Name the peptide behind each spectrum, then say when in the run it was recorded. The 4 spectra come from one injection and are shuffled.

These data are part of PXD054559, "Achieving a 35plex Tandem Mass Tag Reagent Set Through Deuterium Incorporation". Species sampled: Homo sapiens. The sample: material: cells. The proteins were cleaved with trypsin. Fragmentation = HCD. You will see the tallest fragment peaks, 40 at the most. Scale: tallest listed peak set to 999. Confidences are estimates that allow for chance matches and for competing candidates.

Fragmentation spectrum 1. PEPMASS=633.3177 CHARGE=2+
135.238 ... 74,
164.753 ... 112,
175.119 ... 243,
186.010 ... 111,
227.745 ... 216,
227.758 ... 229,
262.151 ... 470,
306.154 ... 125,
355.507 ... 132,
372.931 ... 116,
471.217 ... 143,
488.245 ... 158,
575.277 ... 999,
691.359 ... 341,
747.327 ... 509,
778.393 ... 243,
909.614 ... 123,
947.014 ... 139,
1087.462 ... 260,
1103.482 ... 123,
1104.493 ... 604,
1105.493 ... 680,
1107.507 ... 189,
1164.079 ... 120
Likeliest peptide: [TMTpro]-VDGDSPESR - very high, 99%
Peak annotations:
mz,ion
175.119,y1
262.151,y2
471.217,y4-NH3
488.245,y4
575.277,y5
691.359,b4
747.327,y7
778.393,b5
Eluted at 11.2 min

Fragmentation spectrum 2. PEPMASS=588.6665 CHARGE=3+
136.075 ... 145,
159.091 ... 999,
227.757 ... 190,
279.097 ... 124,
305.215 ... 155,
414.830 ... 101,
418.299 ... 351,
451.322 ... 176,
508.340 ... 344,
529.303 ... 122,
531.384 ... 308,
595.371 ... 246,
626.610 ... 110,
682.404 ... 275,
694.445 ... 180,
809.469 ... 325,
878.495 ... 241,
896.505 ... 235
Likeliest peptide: [TMTpro]-LIYDSWSSGK[TMTpro] - very high, 99%
Peak annotations:
mz,ion
136.075,imm(Y)
159.091,imm(W)
279.097,internal YD
305.215,whole tag
418.299,b1
451.322,y1
508.340,y2
531.384,b2
595.371,y3
682.404,y4
694.445,b3
809.469,b4
878.495,b5-H2O
896.505,b5
Eluted at 69.7 min

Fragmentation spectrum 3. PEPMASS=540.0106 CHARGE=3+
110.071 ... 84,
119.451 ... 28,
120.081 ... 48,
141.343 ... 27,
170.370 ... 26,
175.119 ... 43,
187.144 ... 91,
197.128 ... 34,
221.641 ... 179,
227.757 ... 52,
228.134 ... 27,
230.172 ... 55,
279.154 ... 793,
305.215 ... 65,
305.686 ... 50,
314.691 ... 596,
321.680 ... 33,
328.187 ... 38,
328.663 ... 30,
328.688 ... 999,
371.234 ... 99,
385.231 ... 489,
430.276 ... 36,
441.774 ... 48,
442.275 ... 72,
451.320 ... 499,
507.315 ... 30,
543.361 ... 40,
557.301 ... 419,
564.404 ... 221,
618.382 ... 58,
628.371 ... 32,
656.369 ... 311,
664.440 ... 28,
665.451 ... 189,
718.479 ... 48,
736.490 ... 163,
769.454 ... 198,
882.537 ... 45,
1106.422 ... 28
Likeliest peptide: [TMTpro]-HDVLLATLK[TMTpro] - very high, 99%
Peak annotations:
mz,ion
110.071,imm(H)
221.641,b1 2+
279.154,b2 2+
305.215,whole tag
328.187,internal DVL
328.688,b3 2+
385.231,b4 2+
441.774,b5 2+
442.275,b1
451.320,y1
557.301,b2
564.404,y2
628.371,a3
656.369,b3
665.451,y3
718.479,y4-H2O
736.490,y4
769.454,b4
882.537,b5
Eluted at 63.5 min

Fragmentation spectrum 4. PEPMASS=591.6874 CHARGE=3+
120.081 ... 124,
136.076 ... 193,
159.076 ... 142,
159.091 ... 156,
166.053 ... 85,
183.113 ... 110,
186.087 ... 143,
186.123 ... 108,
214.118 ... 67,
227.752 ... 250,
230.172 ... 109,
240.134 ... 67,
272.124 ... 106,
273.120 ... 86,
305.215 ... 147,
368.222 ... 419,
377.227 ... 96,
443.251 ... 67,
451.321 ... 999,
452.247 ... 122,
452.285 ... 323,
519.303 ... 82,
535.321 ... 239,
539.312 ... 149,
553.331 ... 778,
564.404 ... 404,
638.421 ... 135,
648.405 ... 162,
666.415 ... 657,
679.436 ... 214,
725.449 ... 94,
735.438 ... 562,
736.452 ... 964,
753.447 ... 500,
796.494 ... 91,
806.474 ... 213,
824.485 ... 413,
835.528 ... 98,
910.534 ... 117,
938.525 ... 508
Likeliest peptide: [TMTpro]-FTLSANVGDLK[TMTpro] - very high, 99%
Peak annotations:
mz,ion
120.081,imm(F)
159.076,internal SA
186.087,internal AN
186.123,internal NV-CO
214.118,internal NV
272.124,internal VGD
273.120,internal SAN
305.215,whole tag
451.321,y1
452.285,b1
535.321,b2-H2O
553.331,b2
564.404,y2
638.421,a3
648.405,b3-H2O
666.415,b3
679.436,y3
725.449,a4
735.438,b4-H2O
736.452,y4
753.447,b4
796.494,a5
806.474,b5-H2O
824.485,b5
835.528,y5
910.534,a6
938.525,b6
Eluted at 78.0 min